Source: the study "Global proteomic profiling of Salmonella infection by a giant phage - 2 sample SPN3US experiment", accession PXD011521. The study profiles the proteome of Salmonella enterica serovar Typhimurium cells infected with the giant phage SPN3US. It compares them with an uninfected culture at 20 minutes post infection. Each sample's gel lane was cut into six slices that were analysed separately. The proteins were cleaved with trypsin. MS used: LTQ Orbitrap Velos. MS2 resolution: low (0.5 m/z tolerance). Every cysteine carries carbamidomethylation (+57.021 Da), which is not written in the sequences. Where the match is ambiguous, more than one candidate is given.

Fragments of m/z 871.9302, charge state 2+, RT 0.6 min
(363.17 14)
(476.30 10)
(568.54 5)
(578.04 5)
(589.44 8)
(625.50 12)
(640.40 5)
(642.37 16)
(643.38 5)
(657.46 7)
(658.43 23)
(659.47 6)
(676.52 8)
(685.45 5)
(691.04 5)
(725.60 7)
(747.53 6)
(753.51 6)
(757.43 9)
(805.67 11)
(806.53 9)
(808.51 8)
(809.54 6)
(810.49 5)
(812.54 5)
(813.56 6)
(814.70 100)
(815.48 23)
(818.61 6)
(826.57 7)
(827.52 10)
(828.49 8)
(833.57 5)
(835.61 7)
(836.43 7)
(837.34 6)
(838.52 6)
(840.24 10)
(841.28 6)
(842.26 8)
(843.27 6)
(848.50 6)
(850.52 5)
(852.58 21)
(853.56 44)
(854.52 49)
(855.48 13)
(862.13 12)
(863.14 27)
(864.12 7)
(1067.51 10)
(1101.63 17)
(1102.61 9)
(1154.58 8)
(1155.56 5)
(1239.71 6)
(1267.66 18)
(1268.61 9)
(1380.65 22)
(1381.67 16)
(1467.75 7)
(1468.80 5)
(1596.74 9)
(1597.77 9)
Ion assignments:
| m/z | ion |
|---|---|
| 814.70 | y15²⁺ |
| 863.14 | p-H2O²⁺ |
| 658.43 | y6-H2O |
| 1380.65 | b13 |
| 1267.66 | b12 |
| 1101.63 | y10 |
| 1381.67 | b13 13C |
| 642.37 | b6 |
| 363.17 | y3 |
| 805.67 | y15-H2O²⁺ |
| 476.30 | y4 |
| 1067.51 | b10 |
| 1597.77 | b15 13C |
| 1102.61 | y10 13C |
| 1268.61 | b12 13C |
| 1596.74 | b15 |
| 757.43 | y14²⁺ |
| 589.44 | y5 |
| 1154.58 | b11 |
| 676.52 | y6 |
| 1467.75 | b14 |
| 747.53 | y7 |
| 1468.80 | b14 13C |
| 643.38 | b6 13C |
| 850.52 | b8-H2O |
| 1155.56 | b11 13C |
What it could be:
- DNAGQRPEQASLLSEK | confident
Observed mass: 1741.846 Da | Residues the ladder does not order: A3-R6, P7-Q9